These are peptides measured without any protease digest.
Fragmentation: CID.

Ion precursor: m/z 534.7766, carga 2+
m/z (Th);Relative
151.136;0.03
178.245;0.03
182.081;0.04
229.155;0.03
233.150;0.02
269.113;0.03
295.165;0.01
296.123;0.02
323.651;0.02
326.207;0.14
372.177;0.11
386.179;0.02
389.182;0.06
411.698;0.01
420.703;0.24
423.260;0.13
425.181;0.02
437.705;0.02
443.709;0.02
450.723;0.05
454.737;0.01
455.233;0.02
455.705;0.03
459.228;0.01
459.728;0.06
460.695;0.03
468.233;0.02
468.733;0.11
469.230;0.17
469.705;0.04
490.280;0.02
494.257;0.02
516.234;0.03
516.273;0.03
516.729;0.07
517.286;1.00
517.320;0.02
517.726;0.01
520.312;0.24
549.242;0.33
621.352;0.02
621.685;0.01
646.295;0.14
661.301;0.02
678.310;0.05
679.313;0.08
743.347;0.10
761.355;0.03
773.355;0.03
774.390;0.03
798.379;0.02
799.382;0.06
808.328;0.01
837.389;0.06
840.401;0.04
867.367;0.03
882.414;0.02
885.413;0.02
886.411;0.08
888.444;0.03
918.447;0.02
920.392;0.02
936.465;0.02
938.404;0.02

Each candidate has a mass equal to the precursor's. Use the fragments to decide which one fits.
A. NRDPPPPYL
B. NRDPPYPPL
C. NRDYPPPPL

C
Count the b and y ions that match: 4 for A, 8 for B and 13 for C.

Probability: 0.99
Peak annotations: 229.155: y2; 323.651: b5++; 326.207: y3; 372.177: b6++; 386.179: b3; 411.698: b7-H2O++; 420.703: b7++; 423.260: y4; 469.230: b8++; 520.312: y5; 549.242: b4; 646.295: b5; 743.347: b6; 840.401: b7
Apparently also in the isolation window: YPQPPSQSY, charge 2, m/z 533.75; its peaks: 182.081: y1; 269.113: y2; 389.182: b3; 678.310: y6; 798.379: b7; 885.413: b8